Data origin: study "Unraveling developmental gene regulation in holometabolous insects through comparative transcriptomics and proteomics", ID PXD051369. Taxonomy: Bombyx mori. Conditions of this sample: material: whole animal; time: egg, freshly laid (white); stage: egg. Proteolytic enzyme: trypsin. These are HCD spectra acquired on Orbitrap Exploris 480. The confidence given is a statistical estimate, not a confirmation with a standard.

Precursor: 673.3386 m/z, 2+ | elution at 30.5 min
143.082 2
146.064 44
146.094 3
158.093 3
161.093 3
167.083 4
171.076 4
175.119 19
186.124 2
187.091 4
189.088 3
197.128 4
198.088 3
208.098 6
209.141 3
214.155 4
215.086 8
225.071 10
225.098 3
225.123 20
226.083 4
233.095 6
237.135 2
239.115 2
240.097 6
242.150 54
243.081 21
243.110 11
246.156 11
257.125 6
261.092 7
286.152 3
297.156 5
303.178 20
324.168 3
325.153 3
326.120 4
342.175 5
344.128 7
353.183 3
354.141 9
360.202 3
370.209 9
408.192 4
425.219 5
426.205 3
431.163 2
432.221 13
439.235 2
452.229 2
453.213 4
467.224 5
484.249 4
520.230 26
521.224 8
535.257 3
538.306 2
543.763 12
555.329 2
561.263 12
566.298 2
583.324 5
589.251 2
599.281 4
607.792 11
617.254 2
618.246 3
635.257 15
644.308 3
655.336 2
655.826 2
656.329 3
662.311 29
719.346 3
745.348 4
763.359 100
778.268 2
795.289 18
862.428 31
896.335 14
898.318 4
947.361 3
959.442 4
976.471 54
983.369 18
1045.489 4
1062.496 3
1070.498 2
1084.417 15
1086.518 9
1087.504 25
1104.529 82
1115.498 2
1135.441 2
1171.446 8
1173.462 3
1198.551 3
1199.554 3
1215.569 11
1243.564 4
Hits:
* LQQNVTTEEQR	0.99
Molecular formula: C54H92N18O22 | Calculated monoisotopic mass: 1344.6634 Da | Precursor mass error: -0.5 ppm | Precursor neutral mass: 1344.663 Da | Order not fixed by the main ion series: L1-Q2
Marked peaks:
- 158.093: y(1)-NH3
- 175.119: y(1)
- 214.155: a(2)
- 225.123: b(2)-NH3
- 242.150: b(2)
- 243.110: QN internal
- 257.125: QQ internal
- 286.152: y(2)-NH3
- 303.178: y(2)
- 342.175: QNV internal
- 353.183: b(3)-NH3
- 370.209: b(3)
- 432.221: y(3)
- 467.224: b(4)-NH3
- 484.249: b(4)
- 543.763: y(9)-H2O++
- 555.329: a(5)
- 561.263: y(4)
- 566.298: b(5)-NH3
- 583.324: b(5)
- 607.792: y(10)-H2O++
- 662.311: y(5)
- 745.348: y(6)-H2O
- 763.359: y(6)
- 862.428: y(7)
- 959.442: y(8)-NH3
- 976.471: y(8)
- 1086.518: y(9)-H2O
- 1087.504: y(9)-NH3
- 1104.529: y(9)
- 1215.569: y(10)-NH3